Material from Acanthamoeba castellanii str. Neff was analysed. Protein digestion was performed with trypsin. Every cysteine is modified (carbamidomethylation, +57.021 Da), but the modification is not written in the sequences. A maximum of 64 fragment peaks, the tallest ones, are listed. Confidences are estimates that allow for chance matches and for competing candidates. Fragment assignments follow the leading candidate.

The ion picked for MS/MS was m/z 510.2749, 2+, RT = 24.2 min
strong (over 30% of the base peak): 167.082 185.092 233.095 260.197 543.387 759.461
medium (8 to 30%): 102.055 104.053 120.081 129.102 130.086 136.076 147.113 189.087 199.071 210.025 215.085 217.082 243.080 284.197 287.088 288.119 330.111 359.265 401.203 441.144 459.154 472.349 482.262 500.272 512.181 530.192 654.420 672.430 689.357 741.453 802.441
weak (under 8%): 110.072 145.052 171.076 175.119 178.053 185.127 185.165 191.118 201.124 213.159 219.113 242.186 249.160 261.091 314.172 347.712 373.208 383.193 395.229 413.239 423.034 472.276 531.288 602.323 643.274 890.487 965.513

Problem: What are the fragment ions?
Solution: 147.11 y1 +K | 260.20 y2 +L | 359.27 y3 +V | 472.35 y4 +L | 543.39 y5 +A | 672.43 y6 +E | 759.46 y7 +S | 261.09 b2 +EM | 129.10 y1-H2O | 130.09 y1-NH3 | 242.19 y2-H2O | 654.42 y6-H2O | 741.45 y7-H2O | 243.08 b2-H2O | 330.11 b3-H2O | 459.15 b4-H2O | 530.19 b5-H2O | 643.27 b6-H2O | 102.06 a1 | 233.10 a2 | 185.13 AL internal | 185.17 LV-CO internal | 189.09 SE-CO internal | 199.07 SE-H2O internal | 213.16 LV internal | 217.08 SE internal | 284.20 ALV internal | 288.12 SEA internal | 314.17 EAL internal | 401.20 SEAL internal | 413.24 EALV internal | 104.05 imm. M

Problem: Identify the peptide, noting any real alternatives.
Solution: EMSEALVLK (99%)

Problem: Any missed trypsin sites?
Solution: It has none.

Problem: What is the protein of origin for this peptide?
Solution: Uncharacterized protein (ACA1_142840, L8HBI7), residues 229 to 237.

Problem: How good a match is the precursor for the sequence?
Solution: Calculated m/z 510.2757 implies an error of -1.6 ppm.

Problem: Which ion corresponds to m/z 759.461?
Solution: What appears at m/z 759.461 is y7, namely the last 7 residues (SEALVLK), charge 1+.